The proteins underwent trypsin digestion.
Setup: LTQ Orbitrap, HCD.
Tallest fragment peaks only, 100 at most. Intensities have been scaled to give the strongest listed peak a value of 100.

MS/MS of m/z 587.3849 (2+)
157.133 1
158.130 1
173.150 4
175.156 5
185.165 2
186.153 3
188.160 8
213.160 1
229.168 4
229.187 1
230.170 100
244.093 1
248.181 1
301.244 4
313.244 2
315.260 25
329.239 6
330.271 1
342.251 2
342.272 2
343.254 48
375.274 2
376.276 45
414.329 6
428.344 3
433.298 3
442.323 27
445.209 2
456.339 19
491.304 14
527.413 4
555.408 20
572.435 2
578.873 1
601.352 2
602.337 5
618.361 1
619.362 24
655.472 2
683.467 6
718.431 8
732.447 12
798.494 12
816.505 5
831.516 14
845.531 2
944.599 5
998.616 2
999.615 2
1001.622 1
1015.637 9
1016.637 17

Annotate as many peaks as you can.
* 376.276 = y1 +K[TMT6plex]
* 433.298 = y2 +G
* 619.362 = y4 +GE
* 732.447 = y5 +L
* 845.531 = y6 +I
* 329.239 = b1 +[TMT6plex]-V
* 442.323 = b2 +I
* 555.408 = b3 +L
* 798.494 = b6 +GEG
* 601.352 = y4-H2O
* 602.337 = y4-NH3
* 301.244 = a1
* 414.329 = a2
* 527.413 = a3
* 578.873 = parent-NH3++
* 244.093 = internal-GEG
* 230.170 = intact tag

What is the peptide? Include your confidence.
[TMT6plex]-VILGEGK[TMT6plex] 95%

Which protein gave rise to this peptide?
Caspase-8 (CASP8, Q14790), residues 150 to 156.

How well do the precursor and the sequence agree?
m/z calculated: 587.3840. Resulting error: +1.5 ppm.

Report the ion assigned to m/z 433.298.
Ion y2 is the peak at m/z 433.298: the last 2 residues (GK), charge 1+.

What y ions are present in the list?
y1, y2, y4, y5 and y6.